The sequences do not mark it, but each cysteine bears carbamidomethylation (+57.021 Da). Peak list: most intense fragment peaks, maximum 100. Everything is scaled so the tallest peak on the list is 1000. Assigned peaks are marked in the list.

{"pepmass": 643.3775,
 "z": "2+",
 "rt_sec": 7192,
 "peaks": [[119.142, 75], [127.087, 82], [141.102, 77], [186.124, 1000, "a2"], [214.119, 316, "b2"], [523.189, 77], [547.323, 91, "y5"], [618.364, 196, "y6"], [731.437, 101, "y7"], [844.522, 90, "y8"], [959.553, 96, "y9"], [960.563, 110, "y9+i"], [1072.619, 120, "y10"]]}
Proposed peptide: NVLDLLALTTGR
Est. probability: 0.99
Chemical formula: C56H100N16O18 | Calculated mass: 1284.7402 Da | Precursor mass error: +0.2 ppm | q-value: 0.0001 | Observed mass: 1284.740 Da | Residues whose order the peaks leave open: N1-V2, L8-R12

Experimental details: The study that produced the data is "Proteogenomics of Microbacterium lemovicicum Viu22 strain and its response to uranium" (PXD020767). Derived from Microbacterium sp. LEw-1055. The sample: strain: Viu22. Enzyme used for proteolysis: trypsin. The instrument in this experiment was Q Exactive HF.